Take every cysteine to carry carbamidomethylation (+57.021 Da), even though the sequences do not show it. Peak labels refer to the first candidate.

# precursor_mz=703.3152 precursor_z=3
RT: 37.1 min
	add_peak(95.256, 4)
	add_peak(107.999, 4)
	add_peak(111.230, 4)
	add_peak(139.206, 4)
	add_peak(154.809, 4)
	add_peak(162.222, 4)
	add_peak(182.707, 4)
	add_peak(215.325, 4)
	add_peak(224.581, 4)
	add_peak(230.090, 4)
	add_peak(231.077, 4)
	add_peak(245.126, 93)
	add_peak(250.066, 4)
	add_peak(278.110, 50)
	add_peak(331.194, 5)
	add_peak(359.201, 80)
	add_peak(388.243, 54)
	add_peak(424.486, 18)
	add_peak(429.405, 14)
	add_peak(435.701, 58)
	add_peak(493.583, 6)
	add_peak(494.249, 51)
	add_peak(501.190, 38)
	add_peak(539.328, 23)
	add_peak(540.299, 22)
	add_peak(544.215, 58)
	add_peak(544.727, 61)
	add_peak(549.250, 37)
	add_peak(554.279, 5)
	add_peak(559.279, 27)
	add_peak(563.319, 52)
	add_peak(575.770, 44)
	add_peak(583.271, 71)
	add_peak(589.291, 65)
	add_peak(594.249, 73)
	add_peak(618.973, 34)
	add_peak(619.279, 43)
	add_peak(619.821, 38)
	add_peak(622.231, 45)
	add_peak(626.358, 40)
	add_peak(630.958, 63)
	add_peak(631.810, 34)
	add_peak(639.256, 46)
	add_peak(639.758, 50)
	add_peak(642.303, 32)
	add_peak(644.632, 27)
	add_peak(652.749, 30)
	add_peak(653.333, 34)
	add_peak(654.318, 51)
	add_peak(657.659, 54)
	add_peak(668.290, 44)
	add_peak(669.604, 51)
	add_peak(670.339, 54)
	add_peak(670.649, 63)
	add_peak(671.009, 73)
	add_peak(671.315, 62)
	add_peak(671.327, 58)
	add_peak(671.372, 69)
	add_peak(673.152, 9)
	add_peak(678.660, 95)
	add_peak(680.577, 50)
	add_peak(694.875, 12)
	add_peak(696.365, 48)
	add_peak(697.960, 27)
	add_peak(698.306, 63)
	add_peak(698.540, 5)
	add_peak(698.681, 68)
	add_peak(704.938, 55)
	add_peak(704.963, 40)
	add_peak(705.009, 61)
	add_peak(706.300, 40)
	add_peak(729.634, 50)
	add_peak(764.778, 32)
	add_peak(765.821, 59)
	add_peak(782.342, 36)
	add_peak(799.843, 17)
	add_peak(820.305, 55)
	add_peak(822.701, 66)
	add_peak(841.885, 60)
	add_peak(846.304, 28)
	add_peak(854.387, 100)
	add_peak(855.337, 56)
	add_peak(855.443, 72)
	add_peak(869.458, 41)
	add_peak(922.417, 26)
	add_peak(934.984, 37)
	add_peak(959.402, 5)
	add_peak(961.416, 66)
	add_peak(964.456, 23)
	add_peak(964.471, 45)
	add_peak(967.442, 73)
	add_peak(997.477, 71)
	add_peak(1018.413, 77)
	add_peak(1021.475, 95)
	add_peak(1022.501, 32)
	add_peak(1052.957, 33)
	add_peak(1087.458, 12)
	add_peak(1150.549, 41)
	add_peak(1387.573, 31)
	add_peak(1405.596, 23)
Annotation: 544.22 [b8^2]; 631.81 [y11^2]; 652.75 [b10^2]; 670.65 [parent-98^3]; 765.82 [b12^2]; 846.30 [b6]; 959.40 [b7]; 964.47 [y8]; 1021.48 [y9]; 1087.46 [b8]
Matches: {"RRS(ph)S(ph)AQLQGCLLSCGVR": "90%"}
Modified residues: phosphorylation on S3 and phosphorylation on S4; Elemental formula: C77H140N30O31P2S2; Monoisotopic mass: 2106.9217 Da; Precursor mass error: +1.0 ppm; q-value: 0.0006; From protein: Isoform 2 of Diacylglycerol kinase zeta (DGKZ, Q13574-1); Residues: 50-66

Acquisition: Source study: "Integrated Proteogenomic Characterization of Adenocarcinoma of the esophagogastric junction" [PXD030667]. Material from Homo sapiens was analysed. Enzyme: trypsin. Acquisition instrument: autoflex.